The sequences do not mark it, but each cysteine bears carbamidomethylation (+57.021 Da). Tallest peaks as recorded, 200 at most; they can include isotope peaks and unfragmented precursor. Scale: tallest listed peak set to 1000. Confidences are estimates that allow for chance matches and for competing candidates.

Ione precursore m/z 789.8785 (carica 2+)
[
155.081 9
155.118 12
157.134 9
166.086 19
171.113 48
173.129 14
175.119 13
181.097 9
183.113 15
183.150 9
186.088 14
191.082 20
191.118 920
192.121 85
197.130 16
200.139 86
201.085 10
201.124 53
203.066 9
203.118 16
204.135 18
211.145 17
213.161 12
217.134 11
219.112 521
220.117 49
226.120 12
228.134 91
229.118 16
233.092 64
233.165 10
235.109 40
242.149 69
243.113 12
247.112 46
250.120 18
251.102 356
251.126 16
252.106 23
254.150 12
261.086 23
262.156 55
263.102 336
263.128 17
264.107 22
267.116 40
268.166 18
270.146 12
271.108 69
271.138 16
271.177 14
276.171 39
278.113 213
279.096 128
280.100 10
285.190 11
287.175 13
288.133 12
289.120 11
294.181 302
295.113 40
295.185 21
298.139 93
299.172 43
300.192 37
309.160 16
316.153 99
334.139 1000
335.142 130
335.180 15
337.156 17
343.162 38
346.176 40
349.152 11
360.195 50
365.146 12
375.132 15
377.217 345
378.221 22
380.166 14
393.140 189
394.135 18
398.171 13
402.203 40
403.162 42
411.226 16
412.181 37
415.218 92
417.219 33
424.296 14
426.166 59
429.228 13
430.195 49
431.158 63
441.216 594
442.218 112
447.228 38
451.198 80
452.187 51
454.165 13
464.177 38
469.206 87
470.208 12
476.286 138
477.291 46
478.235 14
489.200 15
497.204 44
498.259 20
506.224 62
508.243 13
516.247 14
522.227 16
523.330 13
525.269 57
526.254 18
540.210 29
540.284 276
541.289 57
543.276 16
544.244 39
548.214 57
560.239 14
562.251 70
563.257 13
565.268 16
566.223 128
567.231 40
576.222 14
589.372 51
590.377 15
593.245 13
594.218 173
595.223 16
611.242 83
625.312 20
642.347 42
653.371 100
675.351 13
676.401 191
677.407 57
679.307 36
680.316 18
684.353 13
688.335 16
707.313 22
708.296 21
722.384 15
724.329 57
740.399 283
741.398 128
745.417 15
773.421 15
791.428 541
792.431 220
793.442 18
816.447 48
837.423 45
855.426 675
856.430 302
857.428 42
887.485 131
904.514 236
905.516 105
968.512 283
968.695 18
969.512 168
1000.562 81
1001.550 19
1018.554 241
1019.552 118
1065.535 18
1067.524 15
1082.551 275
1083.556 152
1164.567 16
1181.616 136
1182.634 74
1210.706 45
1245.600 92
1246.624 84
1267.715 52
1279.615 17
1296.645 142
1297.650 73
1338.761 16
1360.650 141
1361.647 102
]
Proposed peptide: AFDYNIDSLVM[+15.9949]FK (99%)
Chemical formula: C73H107N15O22S; Calculated monoisotopic mass: 1577.7436 Da; Error: -0.7 ppm; Matched intensity: 80%; Bond coverage: 10 of 12; Species: Pseudomonas aeruginosa; Order taken from the database: A1-F2, F12-K13
Ions assigned:
334.139: b3
191.118: a2
855.426: y7
441.216: y3
791.428: y7-CH4SO
219.112: b2
251.102: DY-CO internal
377.217: y3-CH4SO
263.102: FD internal
856.430: y7 iso1
294.181: y2
740.399: y6
968.512: y8
540.284: y4
1082.551: y9
1018.554: y9-CH4SO
904.514: y8-CH4SO
792.431: y7-CH4SO iso1
278.113: YN internal
676.401: y6-CH4SO
393.140: DYN internal
594.218: b5-NH3
969.512: y8 iso1
1083.556: y9 iso1
1296.645: y11-CH4SO
1360.650: y11
476.286: y4-CH4SO
1181.616: y10-CH4SO
335.142: b3 iso1
741.398: y6 iso1
279.096: DY internal
1019.552: y9-CH4SO iso1
442.218: y3 iso1
905.516: y8-CH4SO iso1
1361.647: y11 iso1
653.371: y5
415.218: DSLV internal
228.134: NI internal
469.206: a4
200.139: NI-CO internal
192.121: a2 iso1
611.242: b5
1297.650: y11-CH4SO iso1
506.224: DYNI internal
426.166: FDY internal
541.289: y4 iso1
677.407: y6-CH4SO iso1
724.329: b6
201.124: SL internal
589.372: y5-CH4SO
360.195: LVM[+15.9949] internal
220.117: b2 iso1
430.195: NIDS internal
477.291: y4-CH4SO iso1
247.112: VM[+15.9949] internal
837.423: y7-H2O
497.204: b4
857.428: y7 iso2
235.109: FD-CO internal
267.116: M[+15.9949]F-CO internal
295.113: M[+15.9949]F internal
276.171: y2-H2O
447.228: SLVM[+15.9949] internal
343.162: NID internal
300.192: SLV internal
540.210: FDYN internal
252.106: DY-CO internal iso1
264.107: FD internal iso1
378.221: y3-CH4SO iso1
295.185: y2 iso1
1065.535: y9-NH3
250.120: YN-CO internal
595.223: b5-NH3 iso1
229.118: ID internal
722.384: y6-H2O
183.113: SL-H2O internal
590.377: y5-CH4SO iso1
173.129: SL-CO internal
213.161: LV internal
470.208: a4 iso1
280.100: DY internal iso1
203.066: DS internal
Likely co-fragmented peptide: VAAAGPLLAAELDALGK, charge 2, m/z 790.46; its peaks: b2 171.113, y2 204.135, b3 242.149, y8 816.447, y9 887.485, y10 1000.562, y12 1210.706, y13 1267.715, y14 1338.761

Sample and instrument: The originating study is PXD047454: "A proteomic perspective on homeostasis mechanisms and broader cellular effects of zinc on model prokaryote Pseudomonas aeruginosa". Sample source (organism): Pseudomonas aeruginosa PAO1. Sample details: material: cells; medium: M9 minimal medium; time: 16 h (mid-log phase). Protease used: trypsin. Instrument for these spectra: Q Exactive.